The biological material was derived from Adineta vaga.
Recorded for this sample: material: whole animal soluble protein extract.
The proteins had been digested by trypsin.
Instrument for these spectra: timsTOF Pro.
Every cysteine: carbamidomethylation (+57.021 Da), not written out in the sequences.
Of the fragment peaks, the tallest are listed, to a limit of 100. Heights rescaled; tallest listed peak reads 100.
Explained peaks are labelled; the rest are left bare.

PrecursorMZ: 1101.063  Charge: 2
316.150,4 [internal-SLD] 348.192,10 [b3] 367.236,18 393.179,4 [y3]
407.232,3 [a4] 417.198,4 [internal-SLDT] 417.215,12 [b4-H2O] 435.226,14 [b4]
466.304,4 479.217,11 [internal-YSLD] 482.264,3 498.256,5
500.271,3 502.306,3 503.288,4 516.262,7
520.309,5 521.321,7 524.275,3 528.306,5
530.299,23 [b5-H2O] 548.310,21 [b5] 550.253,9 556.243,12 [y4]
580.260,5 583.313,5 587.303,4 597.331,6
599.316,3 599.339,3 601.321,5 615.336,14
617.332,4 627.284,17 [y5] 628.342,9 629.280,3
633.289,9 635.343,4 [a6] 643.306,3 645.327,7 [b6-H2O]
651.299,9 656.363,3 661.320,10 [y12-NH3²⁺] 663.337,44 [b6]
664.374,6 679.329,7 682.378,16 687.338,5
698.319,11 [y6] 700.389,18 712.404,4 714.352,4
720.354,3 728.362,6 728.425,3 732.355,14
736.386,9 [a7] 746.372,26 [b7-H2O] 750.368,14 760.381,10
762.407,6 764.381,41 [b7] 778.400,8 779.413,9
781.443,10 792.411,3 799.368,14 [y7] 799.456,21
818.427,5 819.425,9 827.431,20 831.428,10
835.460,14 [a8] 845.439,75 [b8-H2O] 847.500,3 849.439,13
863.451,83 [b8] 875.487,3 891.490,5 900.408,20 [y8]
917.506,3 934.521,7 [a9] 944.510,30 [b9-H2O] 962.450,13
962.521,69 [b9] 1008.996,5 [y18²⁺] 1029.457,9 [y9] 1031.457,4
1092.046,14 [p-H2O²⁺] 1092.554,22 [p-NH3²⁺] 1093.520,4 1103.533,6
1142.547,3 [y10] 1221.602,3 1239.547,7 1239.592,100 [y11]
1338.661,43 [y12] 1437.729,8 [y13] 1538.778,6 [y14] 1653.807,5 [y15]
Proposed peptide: IAYSLDTVVPLETTAAYDMK
Confidence: tentative
Could also be: LAYSLDTVVPLETTAAYDMK [tentative]
These differ only by I and L, which have the same mass.
Measured neutral mass: 2200.111 Da